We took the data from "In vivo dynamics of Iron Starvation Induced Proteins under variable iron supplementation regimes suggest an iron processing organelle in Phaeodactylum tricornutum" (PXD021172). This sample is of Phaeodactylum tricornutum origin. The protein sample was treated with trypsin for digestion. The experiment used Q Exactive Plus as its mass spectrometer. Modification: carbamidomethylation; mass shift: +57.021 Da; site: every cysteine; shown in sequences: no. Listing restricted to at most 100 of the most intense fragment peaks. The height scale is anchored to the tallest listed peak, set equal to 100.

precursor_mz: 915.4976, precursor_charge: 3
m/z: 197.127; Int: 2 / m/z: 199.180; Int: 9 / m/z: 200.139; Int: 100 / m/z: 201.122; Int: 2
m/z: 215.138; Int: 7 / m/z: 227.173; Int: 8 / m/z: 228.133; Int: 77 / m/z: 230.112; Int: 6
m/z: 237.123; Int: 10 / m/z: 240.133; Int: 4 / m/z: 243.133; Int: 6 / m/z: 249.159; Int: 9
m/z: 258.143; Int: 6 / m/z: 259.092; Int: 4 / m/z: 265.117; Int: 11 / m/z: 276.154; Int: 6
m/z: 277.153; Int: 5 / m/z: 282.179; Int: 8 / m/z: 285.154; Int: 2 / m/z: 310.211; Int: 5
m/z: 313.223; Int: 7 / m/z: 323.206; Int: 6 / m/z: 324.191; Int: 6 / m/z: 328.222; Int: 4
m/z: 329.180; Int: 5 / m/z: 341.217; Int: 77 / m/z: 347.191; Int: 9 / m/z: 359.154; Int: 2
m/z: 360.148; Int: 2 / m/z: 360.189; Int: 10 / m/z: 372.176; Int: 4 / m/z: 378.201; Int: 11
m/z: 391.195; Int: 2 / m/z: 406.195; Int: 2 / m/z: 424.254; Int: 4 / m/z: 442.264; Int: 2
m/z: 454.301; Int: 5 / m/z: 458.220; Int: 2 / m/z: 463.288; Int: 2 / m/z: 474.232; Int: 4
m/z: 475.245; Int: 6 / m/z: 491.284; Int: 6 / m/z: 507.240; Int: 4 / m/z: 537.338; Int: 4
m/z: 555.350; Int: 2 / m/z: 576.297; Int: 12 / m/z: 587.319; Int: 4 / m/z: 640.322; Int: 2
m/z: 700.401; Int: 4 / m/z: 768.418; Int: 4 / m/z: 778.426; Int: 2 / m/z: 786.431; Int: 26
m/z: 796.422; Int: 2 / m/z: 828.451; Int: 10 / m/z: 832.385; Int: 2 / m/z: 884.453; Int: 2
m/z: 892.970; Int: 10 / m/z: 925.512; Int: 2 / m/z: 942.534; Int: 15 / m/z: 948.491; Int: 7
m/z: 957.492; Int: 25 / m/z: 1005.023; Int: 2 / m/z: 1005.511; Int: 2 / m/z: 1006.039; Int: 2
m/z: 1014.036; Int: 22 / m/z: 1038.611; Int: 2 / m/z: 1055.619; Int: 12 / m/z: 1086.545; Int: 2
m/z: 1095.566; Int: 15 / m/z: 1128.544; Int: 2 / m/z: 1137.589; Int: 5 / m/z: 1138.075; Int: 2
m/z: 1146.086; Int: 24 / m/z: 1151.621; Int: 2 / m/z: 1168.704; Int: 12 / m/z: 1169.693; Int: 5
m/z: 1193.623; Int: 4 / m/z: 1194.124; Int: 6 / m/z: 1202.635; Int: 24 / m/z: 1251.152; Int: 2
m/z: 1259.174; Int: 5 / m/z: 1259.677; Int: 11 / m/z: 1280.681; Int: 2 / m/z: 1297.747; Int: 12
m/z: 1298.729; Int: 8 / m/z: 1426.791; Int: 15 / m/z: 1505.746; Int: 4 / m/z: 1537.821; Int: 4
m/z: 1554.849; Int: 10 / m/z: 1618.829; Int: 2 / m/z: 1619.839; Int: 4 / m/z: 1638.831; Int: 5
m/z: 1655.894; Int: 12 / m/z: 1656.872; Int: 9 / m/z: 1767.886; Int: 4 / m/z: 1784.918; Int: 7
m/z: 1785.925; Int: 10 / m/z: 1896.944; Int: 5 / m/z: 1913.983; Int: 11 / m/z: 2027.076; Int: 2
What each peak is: y2+ = 276.15, y3+ = 347.19, y4+ = 475.25, y5+ = 576.30, y7+ = 786.43, y8+ = 942.53, y9+ = 1055.62, y10+ = 1168.70, y11+ = 1297.75, y12+ = 1426.79, y13+ = 1554.85, y14+ = 1655.89, y14++ = 828.45, y15+ = 1784.92, y15++ = 892.97, y16+ = 1913.98, y16++ = 957.49, y17+ = 2027.08, y17++ = 1014.04, y18++ = 1095.57, y19++ = 1146.09, y20++ = 1202.64, y21++ = 1259.17, b2+ = 228.13, b3+ = 341.22, b4+ = 454.30, b5+ = 555.35, y2-H2O+ = 258.14, y3-H2O+ = 329.18, y4-NH3+ = 458.22, y7-H2O+ = 768.42, y8-NH3+ = 925.51, y13-NH3+ = 1537.82, y15-NH3++ = 884.45, y16-NH3+ = 1896.94, y16-H2O++ = 948.49, y17-H2O++ = 1005.02, y17-NH3++ = 1005.51, y19-NH3++ = 1137.59, y20-H2O++ = 1193.62, y20-NH3++ = 1194.12, b3-H2O+ = 323.21, b3-NH3+ = 324.19, b5-H2O+ = 537.34, b6-H2O+ = 700.40, b15-NH3+ = 1785.93, a2+ = 200.14, a3+ = 313.22, internal LT-H2O = 197.13, internal LI-CO = 199.18, internal LT = 215.14, internal LI = 227.17, internal TQ = 230.11, internal TY-CO = 237.12, internal IE = 243.13, internal YI-CO = 249.16, internal EE = 259.09, internal TY = 265.12, internal YI = 277.15, internal ILT-H2O = 310.21, internal ILT = 328.22, internal ETQ = 359.15, internal LTY-H2O = 360.19, internal IEE = 372.18, internal LTY = 378.20, internal YIE = 406.20, internal ILTY = 491.28, y21++ M+1 = 1259.68
Plausible peptides: {"NLILTYIEETQEEILRPLTQAEK": 0.99}
Chemical formula: C122H202N30O41 | Explained intensity: 88% | Bond coverage: 19 of 22 | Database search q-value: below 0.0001 | Source protein: ATP-dependent clp protease ATP-binding subunit (clpC, A0A6B9XNB8) | Position in protein: 136-158 | Residues whose order the peaks leave open: N1-L2, P17-L18, E22-K23